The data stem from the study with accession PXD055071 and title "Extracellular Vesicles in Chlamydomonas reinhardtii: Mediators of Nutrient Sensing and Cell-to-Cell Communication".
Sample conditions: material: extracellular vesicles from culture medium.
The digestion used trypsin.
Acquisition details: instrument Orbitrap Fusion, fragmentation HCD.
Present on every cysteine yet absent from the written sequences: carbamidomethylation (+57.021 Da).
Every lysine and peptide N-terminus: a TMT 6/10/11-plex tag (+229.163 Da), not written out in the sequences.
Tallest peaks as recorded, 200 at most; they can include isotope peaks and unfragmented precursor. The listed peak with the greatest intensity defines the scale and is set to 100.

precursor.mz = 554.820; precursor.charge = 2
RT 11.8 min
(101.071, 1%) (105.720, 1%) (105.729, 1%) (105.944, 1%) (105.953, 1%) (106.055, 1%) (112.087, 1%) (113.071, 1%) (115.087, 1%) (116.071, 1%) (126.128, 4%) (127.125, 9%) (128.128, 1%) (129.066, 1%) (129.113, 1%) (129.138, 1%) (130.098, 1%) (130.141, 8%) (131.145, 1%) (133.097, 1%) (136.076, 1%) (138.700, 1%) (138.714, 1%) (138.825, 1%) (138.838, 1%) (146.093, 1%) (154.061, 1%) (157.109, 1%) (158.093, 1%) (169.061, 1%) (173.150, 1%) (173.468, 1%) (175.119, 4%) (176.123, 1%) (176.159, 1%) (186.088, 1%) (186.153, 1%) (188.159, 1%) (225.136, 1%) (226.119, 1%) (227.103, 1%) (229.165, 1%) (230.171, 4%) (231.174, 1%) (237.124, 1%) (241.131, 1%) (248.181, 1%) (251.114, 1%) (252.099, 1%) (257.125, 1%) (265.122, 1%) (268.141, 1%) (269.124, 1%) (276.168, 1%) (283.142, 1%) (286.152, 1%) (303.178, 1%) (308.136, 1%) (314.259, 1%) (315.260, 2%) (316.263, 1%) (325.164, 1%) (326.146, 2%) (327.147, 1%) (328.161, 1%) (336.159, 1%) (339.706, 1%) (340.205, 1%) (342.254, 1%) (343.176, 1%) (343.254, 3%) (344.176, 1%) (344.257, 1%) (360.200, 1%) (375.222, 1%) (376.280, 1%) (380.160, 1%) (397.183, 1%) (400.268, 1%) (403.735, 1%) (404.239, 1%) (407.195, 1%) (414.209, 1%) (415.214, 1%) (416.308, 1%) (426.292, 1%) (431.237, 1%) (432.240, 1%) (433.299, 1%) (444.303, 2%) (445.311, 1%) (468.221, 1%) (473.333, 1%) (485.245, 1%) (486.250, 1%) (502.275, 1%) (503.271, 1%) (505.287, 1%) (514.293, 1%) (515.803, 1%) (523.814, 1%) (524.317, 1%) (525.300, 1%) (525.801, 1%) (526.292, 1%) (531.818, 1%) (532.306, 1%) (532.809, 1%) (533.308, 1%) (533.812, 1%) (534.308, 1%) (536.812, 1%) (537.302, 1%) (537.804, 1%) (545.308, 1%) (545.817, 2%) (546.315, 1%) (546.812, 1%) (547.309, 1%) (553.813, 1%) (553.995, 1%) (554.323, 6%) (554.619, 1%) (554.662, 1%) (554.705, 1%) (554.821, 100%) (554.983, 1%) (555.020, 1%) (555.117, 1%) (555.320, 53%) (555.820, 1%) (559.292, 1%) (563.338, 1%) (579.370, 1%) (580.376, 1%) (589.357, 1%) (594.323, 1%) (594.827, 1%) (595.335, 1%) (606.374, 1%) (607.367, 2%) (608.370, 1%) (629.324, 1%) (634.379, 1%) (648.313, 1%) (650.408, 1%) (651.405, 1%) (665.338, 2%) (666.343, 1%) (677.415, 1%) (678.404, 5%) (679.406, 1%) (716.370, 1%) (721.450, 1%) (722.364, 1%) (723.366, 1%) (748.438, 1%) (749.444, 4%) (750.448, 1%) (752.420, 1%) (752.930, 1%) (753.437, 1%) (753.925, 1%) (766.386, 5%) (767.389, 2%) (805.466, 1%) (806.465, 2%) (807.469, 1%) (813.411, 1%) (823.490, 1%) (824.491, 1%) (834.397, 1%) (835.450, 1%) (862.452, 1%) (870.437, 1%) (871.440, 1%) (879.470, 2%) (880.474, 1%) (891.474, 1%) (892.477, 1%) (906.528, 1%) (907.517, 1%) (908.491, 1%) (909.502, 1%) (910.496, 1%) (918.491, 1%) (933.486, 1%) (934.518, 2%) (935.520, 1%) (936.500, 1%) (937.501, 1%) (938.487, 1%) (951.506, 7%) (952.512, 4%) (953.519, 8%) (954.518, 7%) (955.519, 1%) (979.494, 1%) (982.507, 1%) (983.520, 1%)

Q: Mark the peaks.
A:
| m/z | ion |
|---|---|
| 175.119 | y1 |
| 303.178 | y2 |
| 360.200 | y3 |
| 431.237 | y4 |
| 502.275 | y5 |
| 665.338 | y6 |
| 766.386 | y7 |
| 343.254 | b1 |
| 444.303 | b2 |
| 607.367 | b3 |
| 678.404 | b4 |
| 749.444 | b5 |
| 806.465 | b6 |
| 934.518 | b7 |
| 157.109 | y1-H2O |
| 158.093 | y1-NH3 |
| 286.152 | y2-NH3 |
| 343.176 | y3-NH3 |
| 414.209 | y4-NH3 |
| 485.245 | y5-NH3 |
| 648.313 | y6-NH3 |
| 426.292 | b2-H2O |
| 589.357 | b3-H2O |
| 315.260 | a1 |
| 416.308 | a2 |
| 579.370 | a3 |
| 650.408 | a4 |
| 721.450 | a5 |
| 906.528 | a7 |
| 545.817 | precursor-H2O++ |
| 554.821 | precursor++ |
| 129.066 | AG internal |
| 186.088 | GQ internal |
| 257.125 | AGQ internal |
| 328.161 | AAGQ internal |
| 336.159 | TYA internal |
| 407.195 | TYAA internal |
| 101.071 | imm Q |
| 112.087 | imm R-NH3 |
| 129.113 | imm R |
| 136.076 | imm Y |
| 230.171 | intact tag |
| 126.128 | reporter |
| 127.125 | reporter |
| 128.128 | reporter |
| 129.138 | reporter |
| 130.141 | reporter |
| 131.145 | reporter |
| 176.123 | y1 isotope |
| 231.174 | intact tag isotope |
| 316.263 | a1 isotope |
| 344.176 | y3-NH3 isotope |
| 344.257 | b1 isotope |
| 415.214 | y4-NH3 isotope |
| 432.240 | y4 isotope |
| 486.250 | y5-NH3 isotope |
| 546.315 | precursor-H2O++ isotope |
| 546.812 | precursor-H2O++ 2nd isotope |
| 547.309 | precursor-H2O++ 3rd isotope |
| 580.376 | a3 isotope |
| 608.370 | b3 isotope |
| 666.343 | y6 isotope |
| 679.406 | b4 isotope |
| 750.448 | b5 isotope |
| 767.389 | y7 isotope |
| 807.469 | b6 isotope |
| 935.520 | b7 isotope |

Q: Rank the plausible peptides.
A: LTYAAGQR
Posterior probability: 0.99
Alternatives: none found

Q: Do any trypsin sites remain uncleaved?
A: Count: 0.

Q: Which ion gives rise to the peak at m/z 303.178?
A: m/z 303.178 is labelled y2, which refers to the last 2 residues (QR), charge 1+.